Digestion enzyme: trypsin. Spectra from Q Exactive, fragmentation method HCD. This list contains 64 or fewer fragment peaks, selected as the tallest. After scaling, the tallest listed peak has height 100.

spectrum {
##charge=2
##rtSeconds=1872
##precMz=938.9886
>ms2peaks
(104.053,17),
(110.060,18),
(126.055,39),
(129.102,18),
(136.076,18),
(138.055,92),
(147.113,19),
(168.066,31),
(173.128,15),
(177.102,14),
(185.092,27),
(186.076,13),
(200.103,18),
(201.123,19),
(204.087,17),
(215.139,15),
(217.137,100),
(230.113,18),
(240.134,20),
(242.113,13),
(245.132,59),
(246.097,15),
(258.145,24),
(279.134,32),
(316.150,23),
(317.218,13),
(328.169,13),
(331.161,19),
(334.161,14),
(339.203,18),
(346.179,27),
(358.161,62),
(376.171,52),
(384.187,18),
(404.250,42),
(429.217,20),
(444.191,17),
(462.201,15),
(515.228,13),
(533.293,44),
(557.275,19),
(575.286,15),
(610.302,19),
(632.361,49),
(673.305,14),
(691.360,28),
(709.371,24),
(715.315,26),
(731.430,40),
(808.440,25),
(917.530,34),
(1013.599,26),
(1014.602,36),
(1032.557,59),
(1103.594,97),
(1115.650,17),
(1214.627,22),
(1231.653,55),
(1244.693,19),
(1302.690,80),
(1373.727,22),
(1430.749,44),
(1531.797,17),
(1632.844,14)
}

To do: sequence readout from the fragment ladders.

Precursor neutral mass is 1875.963 Da (m/z 938.9886, charge state 2+).

y ladder, starting at 19.018 for water plus a proton, read from the C-terminus:
y1 147.113: +128.095 = K
y3 317.218: +170.105 = a gap that fits A + V, or G + L/I (order open)
y4 404.250: +87.032 = S
y5 533.293: +129.043 = E
y6 632.361: +99.068 = V
y7 731.430: +99.069 = V
y9 917.530: +186.100 = a gap that fits S + V (order open)
y10 1032.557: +115.027 = D
y11 1103.594: +71.037 = A
y12 1231.653: +128.059 = Q
y13 1302.690: +71.037 = A
y14 1373.727: +71.037 = A
y15 1430.749: +57.022 = G
y16 1531.797: +101.048 = T
y17 1632.844: +101.047 = T
The whole peptide (MH+) lies 244.13 above the last y ion, matching a gap that fits F + P, or L/I + M (order open)

b series from the N-terminal end, starting value H+ (1.007):
b2 245.132: +244.125 = a gap that fits F + P, or L/I + M (order open)
b3 346.179: +101.047 = T
b? 575.286: +229.107 = a gap that fits Q + T (order open)

These singly charged ions give only part of the sequence: (244.125 Da)TTGAAQAD(186.100 Da)VVES(170.105 Da)K.

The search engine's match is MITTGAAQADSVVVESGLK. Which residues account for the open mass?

244.125: MI, 244.125 by calculation
186.100: SV, 186.100 by calculation
170.105: GL, 170.106 by calculation
The peptide's calculated mass is 1875.961 Da.

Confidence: almost certain, 99%
Peak labels: imm(M) (104.053), y1-H2O (129.102), y1 (147.113), AQ internal (200.103), IT internal (215.139), a2 (217.137), TGA internal (230.113), SGL-H2O internal (240.134), b2 (245.132), SGL internal (258.145), VES internal (316.150), y3 (317.218), b3-H2O (328.169), TTGA internal (331.161), b3 (346.179), y4 (404.250), b4-H2O (429.217), y5 (533.293), b6-H2O (557.275), b6 (575.286), y6 (632.361), y7 (731.430), y9 (917.530), y10 (1032.557), y11 (1103.594), y12-NH3 (1214.627), y12 (1231.653), y13 (1302.690), y14 (1373.727), y15 (1430.749), y16 (1531.797), y17 (1632.844)